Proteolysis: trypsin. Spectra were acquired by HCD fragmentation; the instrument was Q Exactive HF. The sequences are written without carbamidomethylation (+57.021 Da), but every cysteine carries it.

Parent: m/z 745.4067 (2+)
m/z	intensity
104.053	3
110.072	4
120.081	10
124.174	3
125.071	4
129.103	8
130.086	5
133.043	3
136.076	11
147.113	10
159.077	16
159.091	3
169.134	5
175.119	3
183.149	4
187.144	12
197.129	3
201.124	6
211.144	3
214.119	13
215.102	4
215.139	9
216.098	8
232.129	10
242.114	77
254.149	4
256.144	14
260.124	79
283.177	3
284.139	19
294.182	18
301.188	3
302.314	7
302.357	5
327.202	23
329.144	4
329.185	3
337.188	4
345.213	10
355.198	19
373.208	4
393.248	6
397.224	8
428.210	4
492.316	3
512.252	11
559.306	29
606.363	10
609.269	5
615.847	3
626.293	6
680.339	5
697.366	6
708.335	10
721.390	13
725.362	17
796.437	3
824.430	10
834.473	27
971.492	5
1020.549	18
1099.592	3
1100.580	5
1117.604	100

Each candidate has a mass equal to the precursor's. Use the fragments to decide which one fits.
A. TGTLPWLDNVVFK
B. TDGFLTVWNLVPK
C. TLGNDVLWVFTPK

A, which is TGTLPWLDNVVFK.

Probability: 99%
Assigned peaks:
120.081	F immonium
129.103	y1-H2O
130.086	y1-NH3
147.113	y1
159.077	b2
159.091	W immonium
183.149	internal-LP-CO
187.144	internal-TL-CO
197.129	internal-TL-H2O
211.144	internal-LP
214.119	internal-NV
215.139	internal-TL
232.129	a3
242.114	b3-H2O
256.144	internal-PW-CO
260.124	b3
284.139	internal-PW
294.182	y2
329.144	internal-DNV
345.213	a4
355.198	b4-H2O
373.208	b4
393.248	y3
397.224	internal-LPW
492.316	y4
512.252	internal-PWLD
559.306	y9²⁺
606.363	y5
615.847	y10²⁺
626.293	internal-PWLDN
721.390	y6
725.362	internal-PWLDNV
834.473	y7
1020.549	y8
1099.592	y9-H2O
1100.580	y9-NH3
1117.604	y9